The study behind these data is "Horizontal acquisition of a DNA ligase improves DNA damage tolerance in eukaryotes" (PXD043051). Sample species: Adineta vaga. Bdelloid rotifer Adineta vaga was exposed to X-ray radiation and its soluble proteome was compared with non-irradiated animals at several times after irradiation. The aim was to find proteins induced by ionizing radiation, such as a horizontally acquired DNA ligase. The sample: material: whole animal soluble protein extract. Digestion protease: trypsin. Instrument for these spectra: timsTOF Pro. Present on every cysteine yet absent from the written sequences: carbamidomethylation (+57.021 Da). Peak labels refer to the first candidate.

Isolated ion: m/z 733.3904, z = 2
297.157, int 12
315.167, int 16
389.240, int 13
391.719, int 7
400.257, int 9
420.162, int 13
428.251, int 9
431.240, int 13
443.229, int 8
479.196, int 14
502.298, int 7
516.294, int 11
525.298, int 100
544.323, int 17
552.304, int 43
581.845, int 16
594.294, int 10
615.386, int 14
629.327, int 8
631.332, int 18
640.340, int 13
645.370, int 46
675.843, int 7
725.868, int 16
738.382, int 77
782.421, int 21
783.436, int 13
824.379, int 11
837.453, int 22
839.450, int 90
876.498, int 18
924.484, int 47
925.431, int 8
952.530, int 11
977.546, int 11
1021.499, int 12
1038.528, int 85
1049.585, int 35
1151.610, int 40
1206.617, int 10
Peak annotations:
y3 +ELK: 389.240
y4 +Y: 552.304
y5 +W: 738.382
y6 +V: 837.453
y7 +S: 924.484
y8 +N: 1038.528
y9 +I: 1151.610
y10^2 +Q: 640.340
b3 +VSQ: 315.167
b4 +I: 428.251
b6 +NS: 629.327
y8-17: 1021.499
y10-18^2: 631.332
b3-18: 297.157
a4: 400.257
int(SQIN): 443.229
int(WYE): 479.196
Putative peptide: VSQINSVWYELK (confident, 99%)
Mods: none | Elemental formula: C68H104N16O20 | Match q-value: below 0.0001 | Stretches of unproven order: V1-S2, E10-K12